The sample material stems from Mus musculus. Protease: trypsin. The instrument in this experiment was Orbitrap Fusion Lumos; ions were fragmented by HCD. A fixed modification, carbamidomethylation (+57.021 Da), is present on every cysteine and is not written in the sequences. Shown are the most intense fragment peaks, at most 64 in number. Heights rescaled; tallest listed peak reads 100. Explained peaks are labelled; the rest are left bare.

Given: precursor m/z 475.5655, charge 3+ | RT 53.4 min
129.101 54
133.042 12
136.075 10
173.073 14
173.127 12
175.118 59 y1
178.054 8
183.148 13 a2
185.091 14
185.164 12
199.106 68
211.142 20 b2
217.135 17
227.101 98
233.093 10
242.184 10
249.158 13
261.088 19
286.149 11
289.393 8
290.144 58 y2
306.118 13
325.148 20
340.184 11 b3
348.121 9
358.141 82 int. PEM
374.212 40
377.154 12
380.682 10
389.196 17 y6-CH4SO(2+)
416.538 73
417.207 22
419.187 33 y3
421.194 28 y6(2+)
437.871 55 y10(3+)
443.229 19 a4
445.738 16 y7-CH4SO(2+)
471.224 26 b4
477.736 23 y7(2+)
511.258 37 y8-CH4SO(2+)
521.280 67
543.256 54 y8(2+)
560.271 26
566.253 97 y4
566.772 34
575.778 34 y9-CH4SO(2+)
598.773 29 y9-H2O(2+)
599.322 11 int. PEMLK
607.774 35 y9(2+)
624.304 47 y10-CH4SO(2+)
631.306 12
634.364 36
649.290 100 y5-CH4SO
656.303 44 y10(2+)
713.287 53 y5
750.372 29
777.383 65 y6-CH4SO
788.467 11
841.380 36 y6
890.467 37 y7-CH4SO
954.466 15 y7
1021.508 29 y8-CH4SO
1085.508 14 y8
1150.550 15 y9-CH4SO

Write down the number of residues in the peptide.
11 residues in total.

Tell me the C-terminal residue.
It is arginine (R).

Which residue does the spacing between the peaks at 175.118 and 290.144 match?
A gap of 115.026 fits aspartate (D), residue mass 115.027.

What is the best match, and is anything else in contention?
LPEMLKM(ox)FEDR (prob. 99%)